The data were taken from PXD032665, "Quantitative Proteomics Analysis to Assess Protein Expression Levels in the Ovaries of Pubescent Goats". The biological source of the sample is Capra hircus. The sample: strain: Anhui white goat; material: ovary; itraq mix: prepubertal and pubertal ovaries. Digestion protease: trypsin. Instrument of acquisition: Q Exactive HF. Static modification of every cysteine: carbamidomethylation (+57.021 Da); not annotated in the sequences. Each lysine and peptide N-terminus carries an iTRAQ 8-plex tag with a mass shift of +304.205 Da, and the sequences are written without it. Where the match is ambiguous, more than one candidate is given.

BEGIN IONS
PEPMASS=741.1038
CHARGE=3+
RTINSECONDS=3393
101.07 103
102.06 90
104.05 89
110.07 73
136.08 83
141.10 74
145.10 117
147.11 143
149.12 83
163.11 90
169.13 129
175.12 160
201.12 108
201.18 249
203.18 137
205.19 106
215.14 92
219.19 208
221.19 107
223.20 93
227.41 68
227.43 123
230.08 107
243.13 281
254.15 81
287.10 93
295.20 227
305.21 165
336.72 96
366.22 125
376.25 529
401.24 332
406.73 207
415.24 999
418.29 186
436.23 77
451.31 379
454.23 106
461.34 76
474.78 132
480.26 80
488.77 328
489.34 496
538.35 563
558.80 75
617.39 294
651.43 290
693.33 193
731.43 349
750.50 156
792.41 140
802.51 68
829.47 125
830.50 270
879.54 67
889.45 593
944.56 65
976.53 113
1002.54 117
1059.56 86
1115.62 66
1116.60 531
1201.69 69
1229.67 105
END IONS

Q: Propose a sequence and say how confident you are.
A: AIQNVNDGILEVLSK
Estimated confidence: 99%

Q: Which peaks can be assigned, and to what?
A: 538.35 = y2 | 1116.60 = b8 | 376.25 = b1 | 489.34 = b2 | 451.31 = y1 | 731.43 = b4 | 617.39 = b3 | 651.43 = y3 | 830.50 = b5 | 305.21 = whole tag | 750.50 = y4 | 1229.67 = b9 | 101.07 = immonium Q | 287.10 = NDG internal | 102.06 = immonium E | 1059.56 = b7 | 461.34 = a2 | 879.54 = y5